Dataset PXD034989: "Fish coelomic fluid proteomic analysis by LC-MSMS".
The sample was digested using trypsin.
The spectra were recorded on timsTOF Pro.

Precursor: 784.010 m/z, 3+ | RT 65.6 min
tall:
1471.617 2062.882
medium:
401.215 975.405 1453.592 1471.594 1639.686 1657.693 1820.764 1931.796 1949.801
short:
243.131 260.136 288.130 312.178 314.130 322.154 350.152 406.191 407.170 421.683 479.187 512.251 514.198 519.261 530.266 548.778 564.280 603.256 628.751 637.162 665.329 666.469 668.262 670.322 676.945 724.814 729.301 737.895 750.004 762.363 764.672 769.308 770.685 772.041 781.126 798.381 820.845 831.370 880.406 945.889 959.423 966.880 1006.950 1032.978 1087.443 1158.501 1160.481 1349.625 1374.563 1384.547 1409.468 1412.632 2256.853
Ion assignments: 312.178 y_2; 670.322 y_5; 798.381 y_6; 1087.443 y_8; 1158.501 y_9; 1374.563 y_11; 1471.617 y_12; 1657.693 y_13; 1820.764 y_14; 1949.801 y_15; 975.405 y_15 2+; 2062.882 y_16; 288.130 b_2; 401.215 b_3; 530.266 b_4; 628.751 y_10-NH3 2+; 1453.592 y_12-H2O; 1639.686 y_13-H2O; 820.845 y_13-NH3 2+; 1931.796 y_15-H2O; 966.880 y_15-NH3 2+; 512.251 b_4-H2O; 260.136 a_2; 243.131 int(IE); 479.187 int(EYW)
Possible peptides: {"TWIEYWPTDAEC(cam)QTQEHR": "99%"}
Modifications: carbamidomethylation on C12; Molecular formula: C103H144N28O34S; Calculated mass: 2349.0120 Da; Matched intensity: 75%; Backbone bonds with an ion: 11 of 17; Protein: Complement C3-like (LOC116058019, A0A8C9YVH1)